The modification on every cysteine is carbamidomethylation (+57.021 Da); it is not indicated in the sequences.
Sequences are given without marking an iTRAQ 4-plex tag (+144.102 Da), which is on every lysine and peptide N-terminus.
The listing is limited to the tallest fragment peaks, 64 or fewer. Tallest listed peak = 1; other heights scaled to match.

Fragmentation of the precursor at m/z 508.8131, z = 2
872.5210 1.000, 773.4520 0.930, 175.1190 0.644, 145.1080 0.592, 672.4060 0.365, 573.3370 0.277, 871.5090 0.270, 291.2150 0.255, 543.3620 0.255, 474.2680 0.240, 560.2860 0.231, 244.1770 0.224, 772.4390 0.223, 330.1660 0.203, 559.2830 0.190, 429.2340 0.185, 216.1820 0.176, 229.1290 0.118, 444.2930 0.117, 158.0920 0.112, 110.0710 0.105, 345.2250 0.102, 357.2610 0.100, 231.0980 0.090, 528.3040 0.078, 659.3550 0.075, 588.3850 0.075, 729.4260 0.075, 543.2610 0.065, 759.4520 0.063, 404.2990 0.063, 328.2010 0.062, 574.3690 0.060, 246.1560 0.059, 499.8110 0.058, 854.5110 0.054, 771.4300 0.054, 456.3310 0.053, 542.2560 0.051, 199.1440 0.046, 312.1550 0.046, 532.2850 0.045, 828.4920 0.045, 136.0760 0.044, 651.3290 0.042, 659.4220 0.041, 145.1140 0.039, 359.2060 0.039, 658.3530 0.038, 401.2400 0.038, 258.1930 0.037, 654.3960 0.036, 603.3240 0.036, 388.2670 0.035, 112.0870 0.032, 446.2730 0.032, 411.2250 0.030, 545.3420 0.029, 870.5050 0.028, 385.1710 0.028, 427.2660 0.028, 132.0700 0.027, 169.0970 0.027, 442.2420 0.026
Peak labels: [(175.1190, "y1 +R"), (246.1560, "y2 +A"), (444.2930, "y4 +VV"), (543.3620, "y5 +V"), (773.4520, "y7 +TE"), (244.1770, "b1 +V"), (345.2250, "b2 +T"), (474.2680, "b3 +E"), (573.3370, "b4 +V"), (672.4060, "b5 +V"), (158.0920, "y1-NH3"), (229.1290, "y2-NH3"), (328.2010, "y3-NH3"), (427.2660, "y4-NH3"), (654.3960, "b5-H2O"), (216.1820, "a1"), (446.2730, "a3"), (545.3420, "a4"), (499.8110, "precursor-H2O++"), (199.1440, "int. VV"), (231.0980, "int. TE"), (312.1550, "int. TEV-H2O"), (330.1660, "int. TEV"), (429.2340, "int. TEVV"), (112.0870, "imm(R-NH3)"), (145.1080, "whole tag")]
Call: VTEVVVAR
Reliability: 99%
Mods: only the fixed ones
Theoretical neutral mass: 1015.6148 Da
Error: -3.1 ppm
Share of listed intensity explained: 57%
Cleavages seen: 7 of 7
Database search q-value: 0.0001
From protein: Calpain-11 (Capn11, Q6J756)
Position in protein: 656-663
Protein's organism: Mus musculus
Observed mass: 1015.612 Da
Order not fixed by the main ion series: none

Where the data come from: The sample was obtained from Mus musculus. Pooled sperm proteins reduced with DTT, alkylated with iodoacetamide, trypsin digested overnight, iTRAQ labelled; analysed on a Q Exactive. Experimental condition: material: sperm; itraq mix: Cmtm4 knockout and wild type. The peptides result from digestion with trypsin. Mass spectrometer: Q Exactive.